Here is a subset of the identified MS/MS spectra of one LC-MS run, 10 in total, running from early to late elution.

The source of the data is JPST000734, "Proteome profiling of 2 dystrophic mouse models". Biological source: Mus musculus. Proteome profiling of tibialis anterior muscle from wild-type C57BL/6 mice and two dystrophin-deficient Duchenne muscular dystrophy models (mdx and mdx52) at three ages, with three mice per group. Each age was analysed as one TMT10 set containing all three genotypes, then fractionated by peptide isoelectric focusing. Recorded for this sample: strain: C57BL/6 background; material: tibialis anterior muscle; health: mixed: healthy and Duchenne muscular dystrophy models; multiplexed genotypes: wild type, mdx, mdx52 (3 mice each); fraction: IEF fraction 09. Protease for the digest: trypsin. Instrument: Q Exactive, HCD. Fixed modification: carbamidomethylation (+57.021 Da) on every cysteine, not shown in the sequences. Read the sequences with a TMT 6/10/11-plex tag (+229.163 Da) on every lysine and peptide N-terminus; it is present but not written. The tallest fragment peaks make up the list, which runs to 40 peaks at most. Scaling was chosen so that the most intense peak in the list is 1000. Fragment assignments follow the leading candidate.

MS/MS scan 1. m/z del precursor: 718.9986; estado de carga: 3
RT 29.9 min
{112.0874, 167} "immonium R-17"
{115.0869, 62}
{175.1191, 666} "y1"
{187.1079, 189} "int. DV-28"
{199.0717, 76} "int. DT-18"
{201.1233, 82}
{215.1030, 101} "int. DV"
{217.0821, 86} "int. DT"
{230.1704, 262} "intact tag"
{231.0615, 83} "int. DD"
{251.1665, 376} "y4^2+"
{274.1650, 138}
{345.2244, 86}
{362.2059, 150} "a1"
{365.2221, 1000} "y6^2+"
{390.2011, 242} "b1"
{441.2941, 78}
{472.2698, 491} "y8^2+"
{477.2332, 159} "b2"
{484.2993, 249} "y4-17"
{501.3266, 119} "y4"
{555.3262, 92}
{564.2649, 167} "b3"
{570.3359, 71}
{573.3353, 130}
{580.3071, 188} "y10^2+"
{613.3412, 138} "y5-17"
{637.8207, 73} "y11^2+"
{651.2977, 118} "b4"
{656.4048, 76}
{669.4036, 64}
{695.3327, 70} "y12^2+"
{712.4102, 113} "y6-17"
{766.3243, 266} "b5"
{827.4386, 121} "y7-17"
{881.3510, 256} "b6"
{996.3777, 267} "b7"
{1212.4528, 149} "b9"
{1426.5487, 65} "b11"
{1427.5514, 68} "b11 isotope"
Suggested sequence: CSSSDDDTDVDVEGLRR (prob. 99%)

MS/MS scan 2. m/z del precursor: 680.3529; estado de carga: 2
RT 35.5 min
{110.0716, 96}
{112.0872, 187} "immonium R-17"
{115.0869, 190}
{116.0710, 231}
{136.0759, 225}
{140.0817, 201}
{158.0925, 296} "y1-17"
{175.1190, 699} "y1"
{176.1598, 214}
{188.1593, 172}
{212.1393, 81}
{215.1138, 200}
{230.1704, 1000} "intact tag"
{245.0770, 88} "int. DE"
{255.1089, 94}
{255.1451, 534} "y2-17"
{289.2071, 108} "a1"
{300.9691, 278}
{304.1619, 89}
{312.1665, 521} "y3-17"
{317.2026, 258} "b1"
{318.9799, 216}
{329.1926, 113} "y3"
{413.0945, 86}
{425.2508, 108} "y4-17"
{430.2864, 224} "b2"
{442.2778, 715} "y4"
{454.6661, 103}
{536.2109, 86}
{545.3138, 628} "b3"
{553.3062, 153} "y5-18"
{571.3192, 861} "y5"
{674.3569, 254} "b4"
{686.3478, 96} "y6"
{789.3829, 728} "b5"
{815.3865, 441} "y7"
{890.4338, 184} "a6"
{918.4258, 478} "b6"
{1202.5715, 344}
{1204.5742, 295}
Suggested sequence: SLDEDELGPR (prob. 99%)

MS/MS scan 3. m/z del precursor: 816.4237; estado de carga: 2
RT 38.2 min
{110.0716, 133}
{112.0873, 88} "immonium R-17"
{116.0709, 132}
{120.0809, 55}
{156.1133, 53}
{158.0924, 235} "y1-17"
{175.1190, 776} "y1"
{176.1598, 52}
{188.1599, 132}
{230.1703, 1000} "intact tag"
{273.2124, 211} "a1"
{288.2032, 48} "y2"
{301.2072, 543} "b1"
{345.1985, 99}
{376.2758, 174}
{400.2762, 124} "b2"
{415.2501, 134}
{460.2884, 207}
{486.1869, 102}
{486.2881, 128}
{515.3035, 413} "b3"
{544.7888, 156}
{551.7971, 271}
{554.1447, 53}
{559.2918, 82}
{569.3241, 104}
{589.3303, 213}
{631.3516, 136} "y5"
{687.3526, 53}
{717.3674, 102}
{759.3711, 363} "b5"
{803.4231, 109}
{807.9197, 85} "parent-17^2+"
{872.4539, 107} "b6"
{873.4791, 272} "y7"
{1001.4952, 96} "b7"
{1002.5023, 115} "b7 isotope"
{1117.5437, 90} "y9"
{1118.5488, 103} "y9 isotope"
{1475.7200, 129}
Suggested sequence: AVDEDLENQTLR (prob. 99%)

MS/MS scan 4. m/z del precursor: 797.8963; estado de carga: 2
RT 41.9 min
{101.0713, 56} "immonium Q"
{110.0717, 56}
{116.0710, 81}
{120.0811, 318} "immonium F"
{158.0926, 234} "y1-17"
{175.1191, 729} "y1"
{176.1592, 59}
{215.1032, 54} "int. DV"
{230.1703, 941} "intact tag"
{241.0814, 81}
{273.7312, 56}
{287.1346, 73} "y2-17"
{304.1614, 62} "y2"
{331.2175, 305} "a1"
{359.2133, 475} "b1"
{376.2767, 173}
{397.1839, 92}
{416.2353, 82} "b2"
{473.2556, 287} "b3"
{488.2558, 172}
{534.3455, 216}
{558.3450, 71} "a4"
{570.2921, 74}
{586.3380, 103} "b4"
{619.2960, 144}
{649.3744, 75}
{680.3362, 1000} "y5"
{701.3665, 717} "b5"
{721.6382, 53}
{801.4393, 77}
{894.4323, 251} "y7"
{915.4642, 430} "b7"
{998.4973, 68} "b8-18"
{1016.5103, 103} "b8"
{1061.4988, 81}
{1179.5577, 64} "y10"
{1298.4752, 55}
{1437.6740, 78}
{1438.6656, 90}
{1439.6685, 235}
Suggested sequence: EGGIDVDTFQER (prob. 99%)

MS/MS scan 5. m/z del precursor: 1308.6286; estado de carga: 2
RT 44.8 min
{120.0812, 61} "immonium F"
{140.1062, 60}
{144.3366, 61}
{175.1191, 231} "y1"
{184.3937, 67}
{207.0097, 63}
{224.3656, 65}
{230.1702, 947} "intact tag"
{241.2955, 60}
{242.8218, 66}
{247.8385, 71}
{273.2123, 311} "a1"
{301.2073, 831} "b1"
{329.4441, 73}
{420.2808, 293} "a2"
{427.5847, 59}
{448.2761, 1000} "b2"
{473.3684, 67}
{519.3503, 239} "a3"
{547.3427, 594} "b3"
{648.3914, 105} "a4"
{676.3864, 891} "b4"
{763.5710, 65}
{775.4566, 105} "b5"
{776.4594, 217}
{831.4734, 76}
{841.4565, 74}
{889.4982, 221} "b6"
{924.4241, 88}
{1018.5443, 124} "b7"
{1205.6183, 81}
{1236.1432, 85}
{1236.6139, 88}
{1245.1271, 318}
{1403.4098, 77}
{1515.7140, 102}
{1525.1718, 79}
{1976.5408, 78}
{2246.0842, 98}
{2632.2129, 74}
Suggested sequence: AFVEVNEEGTEAAAATAGM(ox)M(ox)TVR (prob. 90%)

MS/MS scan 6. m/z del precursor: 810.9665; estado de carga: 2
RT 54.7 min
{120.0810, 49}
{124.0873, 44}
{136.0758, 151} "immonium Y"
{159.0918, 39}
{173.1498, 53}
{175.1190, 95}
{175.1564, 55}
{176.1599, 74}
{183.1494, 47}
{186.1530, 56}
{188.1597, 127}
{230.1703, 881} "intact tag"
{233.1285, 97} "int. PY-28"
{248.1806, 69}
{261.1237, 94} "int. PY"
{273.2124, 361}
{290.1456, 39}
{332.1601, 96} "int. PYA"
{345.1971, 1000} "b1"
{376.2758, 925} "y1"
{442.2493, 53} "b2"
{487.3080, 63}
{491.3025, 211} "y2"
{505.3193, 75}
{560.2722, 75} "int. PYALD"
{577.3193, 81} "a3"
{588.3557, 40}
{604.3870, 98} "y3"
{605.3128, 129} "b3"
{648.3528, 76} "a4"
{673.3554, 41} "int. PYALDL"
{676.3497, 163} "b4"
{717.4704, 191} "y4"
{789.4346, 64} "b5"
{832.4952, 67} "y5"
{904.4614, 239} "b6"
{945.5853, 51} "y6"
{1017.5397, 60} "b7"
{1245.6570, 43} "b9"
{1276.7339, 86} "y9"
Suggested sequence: DPYALDLIDK (prob. 99%)

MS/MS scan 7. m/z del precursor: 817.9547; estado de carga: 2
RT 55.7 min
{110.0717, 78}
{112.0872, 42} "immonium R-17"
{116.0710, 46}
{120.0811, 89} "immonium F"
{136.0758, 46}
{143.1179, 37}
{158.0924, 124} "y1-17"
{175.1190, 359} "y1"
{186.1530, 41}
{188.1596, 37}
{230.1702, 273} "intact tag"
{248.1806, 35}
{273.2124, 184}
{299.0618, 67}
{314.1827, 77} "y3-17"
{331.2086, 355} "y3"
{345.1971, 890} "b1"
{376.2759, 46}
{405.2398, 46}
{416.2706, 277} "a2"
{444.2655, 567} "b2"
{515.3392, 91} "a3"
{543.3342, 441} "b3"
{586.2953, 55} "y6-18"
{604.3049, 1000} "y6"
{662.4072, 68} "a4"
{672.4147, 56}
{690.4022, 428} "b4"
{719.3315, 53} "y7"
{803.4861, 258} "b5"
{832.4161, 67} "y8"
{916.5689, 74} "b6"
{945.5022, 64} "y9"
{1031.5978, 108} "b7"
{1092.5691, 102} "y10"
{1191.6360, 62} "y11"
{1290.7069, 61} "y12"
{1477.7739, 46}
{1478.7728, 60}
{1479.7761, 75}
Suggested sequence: DVVFLIDGSEGVR (prob. 99%)

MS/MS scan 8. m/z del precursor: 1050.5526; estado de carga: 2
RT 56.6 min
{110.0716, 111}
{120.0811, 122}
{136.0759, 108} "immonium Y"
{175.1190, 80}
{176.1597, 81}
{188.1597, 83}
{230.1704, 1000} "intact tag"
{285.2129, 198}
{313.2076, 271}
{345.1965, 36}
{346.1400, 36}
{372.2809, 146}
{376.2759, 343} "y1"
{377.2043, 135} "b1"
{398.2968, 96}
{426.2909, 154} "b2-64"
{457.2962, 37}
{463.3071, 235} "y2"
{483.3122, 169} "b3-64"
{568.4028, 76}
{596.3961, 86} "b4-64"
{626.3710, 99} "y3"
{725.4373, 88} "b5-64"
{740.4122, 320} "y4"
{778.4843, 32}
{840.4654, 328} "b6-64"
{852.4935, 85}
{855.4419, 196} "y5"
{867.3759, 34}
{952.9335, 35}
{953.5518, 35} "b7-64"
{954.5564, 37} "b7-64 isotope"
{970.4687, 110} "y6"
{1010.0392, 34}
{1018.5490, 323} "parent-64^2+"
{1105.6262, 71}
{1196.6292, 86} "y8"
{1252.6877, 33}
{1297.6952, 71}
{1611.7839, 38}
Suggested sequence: M(ox)IGLEDLIDDNYSK (prob. 99%)

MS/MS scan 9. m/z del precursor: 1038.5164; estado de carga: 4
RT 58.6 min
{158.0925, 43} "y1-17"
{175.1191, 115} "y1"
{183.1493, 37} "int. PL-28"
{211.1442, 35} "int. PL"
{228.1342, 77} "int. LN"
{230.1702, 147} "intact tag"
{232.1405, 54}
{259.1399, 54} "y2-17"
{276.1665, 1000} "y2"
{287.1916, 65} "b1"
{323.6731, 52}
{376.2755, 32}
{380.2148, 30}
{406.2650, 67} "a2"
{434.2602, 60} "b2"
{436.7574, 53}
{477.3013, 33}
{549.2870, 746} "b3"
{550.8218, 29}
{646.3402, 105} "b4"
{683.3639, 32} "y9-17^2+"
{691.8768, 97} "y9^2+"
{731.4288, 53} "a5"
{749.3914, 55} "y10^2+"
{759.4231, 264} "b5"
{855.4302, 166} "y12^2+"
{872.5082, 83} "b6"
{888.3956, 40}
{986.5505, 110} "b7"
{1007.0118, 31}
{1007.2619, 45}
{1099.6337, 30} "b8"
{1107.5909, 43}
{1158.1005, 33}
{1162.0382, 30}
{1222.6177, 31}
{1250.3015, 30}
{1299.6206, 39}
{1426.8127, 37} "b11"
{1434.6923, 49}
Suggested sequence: GFDPLLNLVLDGTM(ox)EYM(ox)RDPDDQYKLTEDTR (prob. 90%)

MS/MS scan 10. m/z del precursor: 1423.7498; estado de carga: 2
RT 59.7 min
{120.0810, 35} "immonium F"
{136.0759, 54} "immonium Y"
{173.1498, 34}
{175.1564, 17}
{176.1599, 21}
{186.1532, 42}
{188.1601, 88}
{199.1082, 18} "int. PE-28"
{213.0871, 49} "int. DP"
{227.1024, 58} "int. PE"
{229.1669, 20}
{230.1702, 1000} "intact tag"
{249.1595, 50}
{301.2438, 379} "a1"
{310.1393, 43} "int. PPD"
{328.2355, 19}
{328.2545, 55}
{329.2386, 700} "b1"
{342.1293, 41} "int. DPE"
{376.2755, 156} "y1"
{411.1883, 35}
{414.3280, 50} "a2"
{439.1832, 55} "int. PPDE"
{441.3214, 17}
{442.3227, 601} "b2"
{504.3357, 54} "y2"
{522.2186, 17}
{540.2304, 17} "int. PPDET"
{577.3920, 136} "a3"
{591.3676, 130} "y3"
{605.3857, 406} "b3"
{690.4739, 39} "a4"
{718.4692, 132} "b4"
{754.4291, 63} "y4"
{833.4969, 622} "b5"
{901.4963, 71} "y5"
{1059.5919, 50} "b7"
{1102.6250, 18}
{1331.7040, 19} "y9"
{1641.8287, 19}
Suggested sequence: VLYLDPEFPPDETSLFYSQK (prob. 99%)